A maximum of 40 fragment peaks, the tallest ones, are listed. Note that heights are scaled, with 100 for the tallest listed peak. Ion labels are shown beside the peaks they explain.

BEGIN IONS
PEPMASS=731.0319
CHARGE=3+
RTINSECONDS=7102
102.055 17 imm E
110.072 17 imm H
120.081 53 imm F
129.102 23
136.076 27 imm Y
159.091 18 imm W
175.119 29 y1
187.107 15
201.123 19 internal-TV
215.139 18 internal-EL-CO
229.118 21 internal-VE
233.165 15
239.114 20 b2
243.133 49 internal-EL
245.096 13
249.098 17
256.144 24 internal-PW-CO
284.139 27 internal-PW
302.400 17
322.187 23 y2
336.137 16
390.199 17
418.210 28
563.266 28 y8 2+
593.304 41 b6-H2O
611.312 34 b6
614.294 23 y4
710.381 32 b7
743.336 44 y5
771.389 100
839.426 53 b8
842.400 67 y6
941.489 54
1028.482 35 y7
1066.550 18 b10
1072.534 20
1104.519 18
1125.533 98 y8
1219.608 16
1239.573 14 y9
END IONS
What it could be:
#1 THTATVVELNPWVEYEFR [0.99]
Molecular formula: C101H147N25O30
Calculated mass: 2190.0746 Da
Intensity explained: 70%
Bonds covered: 12 of 17
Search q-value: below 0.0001
Protein: Contactin-3 (Cntn3, Q07409)
Location: 657-674
Precursor neutral mass: 2190.074 Da
Residues whose order the peaks leave open: T1-H2, T3-V6, Y15-E16

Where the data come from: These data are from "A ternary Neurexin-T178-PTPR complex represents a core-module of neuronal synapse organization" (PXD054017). Species listed for the study: Mus musculus and Rattus norvegicus. Recorded for this sample: material: brain membrane fraction; treatment: none (input membranes); method: Q Exactive HF-X, HCD top25. Proteins were digested with trypsin. Ions fragmented via HCD.